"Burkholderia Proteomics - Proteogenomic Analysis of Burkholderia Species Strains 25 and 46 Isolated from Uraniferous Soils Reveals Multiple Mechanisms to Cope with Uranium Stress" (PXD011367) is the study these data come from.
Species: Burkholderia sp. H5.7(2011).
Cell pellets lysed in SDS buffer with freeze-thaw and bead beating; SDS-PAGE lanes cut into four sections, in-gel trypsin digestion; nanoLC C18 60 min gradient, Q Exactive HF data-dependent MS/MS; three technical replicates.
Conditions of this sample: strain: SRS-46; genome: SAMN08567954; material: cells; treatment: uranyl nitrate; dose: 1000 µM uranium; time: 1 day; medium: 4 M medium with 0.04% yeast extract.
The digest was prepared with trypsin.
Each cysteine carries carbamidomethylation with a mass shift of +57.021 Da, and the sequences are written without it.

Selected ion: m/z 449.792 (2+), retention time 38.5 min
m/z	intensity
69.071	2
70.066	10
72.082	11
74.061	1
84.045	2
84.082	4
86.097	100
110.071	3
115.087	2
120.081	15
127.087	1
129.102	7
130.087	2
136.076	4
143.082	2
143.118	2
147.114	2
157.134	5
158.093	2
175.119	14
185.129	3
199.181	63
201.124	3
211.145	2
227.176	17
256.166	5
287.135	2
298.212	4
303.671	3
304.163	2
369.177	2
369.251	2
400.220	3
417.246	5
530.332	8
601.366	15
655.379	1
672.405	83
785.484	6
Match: LIAALLER, probability 0.95
Modified residues: none
Chemical formula: C41H75N11O11
Calculated mass: 897.5648 Da
Backbone bonds with an ion: 7 of 7
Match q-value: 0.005
Precursor neutral mass: 897.569 Da
Interpreted peaks: 84.045 [Imm-E-H2O], 86.097 [Imm-L/I], 115.087 [int(AA-CO)], 143.082 [int(AA)], 157.134 [int(IA-CO)], 158.093 [y1-NH3], 175.119 [y1], 185.129 [int(IA)], 199.181 [a2], 227.176 [b2], 256.166 [int(IAA)], 287.135 [y2-NH3], 298.212 [b3], 304.163 [y2], 369.251 [b4], 400.220 [y3-NH3], 417.246 [y3], 530.332 [y4], 601.366 [y5], 655.379 [y6-NH3], 672.405 [y6], 785.484 [y7]